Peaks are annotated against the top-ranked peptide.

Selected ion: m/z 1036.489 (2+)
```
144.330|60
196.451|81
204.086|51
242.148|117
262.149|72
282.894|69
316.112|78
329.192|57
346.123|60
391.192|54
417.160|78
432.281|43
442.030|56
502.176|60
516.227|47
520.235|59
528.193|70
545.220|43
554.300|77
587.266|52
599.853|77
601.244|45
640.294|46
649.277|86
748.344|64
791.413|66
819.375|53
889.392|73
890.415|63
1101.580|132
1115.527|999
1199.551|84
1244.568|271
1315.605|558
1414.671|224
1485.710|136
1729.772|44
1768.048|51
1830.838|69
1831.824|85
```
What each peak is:
b2	242.148
y2	262.149
int(DEA)	316.112
int(TDE)	346.123
y3	391.192
int(TDEA)	417.160
y4	520.235
b5	587.266
b6-H2O	640.294
y5	649.277
y6	748.344
y7	819.375
y8	890.415
y10	1115.527
y11	1244.568
y12	1315.605
y13	1414.671
y14	1485.710
y16	1729.772
y17	1830.838
Sequence: LQTDEAVAEPQAAVEEESR, 0.99
Mods: none
Matched intensity: 71%
Taxon: Sparus aurata
Order not shown by the fragments: L1-Q2, D4-E5, P10-Q11, S18-R19

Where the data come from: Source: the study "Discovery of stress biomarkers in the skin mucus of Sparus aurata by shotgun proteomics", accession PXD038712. The origin of the sample is Sparus aurata. Recorded for this sample: material: skin mucus; treatment: hypoxia. The proteins underwent trypsin digestion. Data were collected on Q Exactive.